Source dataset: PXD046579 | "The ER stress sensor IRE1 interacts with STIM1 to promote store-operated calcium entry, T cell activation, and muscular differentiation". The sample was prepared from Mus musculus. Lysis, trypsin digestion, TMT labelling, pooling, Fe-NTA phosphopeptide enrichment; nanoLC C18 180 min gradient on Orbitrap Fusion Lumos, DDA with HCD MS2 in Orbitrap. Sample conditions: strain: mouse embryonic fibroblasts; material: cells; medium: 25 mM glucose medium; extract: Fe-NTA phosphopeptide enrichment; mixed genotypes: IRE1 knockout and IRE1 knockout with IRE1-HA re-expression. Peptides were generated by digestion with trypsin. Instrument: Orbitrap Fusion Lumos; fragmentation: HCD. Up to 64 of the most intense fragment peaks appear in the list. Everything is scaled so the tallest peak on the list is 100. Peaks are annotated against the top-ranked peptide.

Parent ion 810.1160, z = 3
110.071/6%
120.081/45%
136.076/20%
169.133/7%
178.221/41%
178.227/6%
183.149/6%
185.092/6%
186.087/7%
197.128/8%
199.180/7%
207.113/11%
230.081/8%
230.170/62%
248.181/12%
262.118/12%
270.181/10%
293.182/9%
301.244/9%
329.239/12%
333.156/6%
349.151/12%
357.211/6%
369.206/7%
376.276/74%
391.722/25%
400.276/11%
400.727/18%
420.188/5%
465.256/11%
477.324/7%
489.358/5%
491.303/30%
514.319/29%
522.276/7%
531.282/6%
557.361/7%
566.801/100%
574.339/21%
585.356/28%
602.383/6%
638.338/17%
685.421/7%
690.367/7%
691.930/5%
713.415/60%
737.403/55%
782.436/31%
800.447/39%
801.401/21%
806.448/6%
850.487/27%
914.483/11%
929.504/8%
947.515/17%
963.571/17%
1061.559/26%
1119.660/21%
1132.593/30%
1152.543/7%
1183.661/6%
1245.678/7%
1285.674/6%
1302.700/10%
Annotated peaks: imm. F 120.08, imm. Y 136.08, internal AN 186.09, cleaved tag 230.17, internal FN 262.12, internal IGV 270.18, a1 301.24, b1 329.24, internal FNA 333.16, internal SFN 349.15, y1 376.28, b2 400.28, internal SFNA 420.19, y2 491.30, b3 514.32, a4 557.36, y3-CH4SO 574.34, b4 585.36, y3 638.34, a5 685.42, b5 713.42, y4-CH4SO 737.40, b6-H2O 782.44, b6 800.45, y4 801.40, y5-CH4SO 850.49, y5 914.48, b7-H2O 929.50, b7 947.52, y6-CH4SO 963.57, b8 1061.56, y8-CH4SO 1119.66, b9 1132.59, y8 1183.66, b10 1245.68, b11-NH3 1285.67, b11 1302.70
Putative IDs:
1. [+229.1629]-VANAQSFNAIGVLIYM[+15.9949]DK[+229.1629], probability 99%
Modified residues: a TMT 6/10/11-plex tag on the N-terminus, oxidation on M16 and a TMT 6/10/11-plex tag on K18; Share of listed intensity explained: 70%; Backbone bonds with an ion: 16 of 17; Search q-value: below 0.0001; Source protein: Transferrin receptor protein 1 (Tfrc, Q62351); Position in protein: 270-287; Taxon: Mus musculus; Neutral mass: 2427.326 Da; Order not shown by the fragments: V12-L13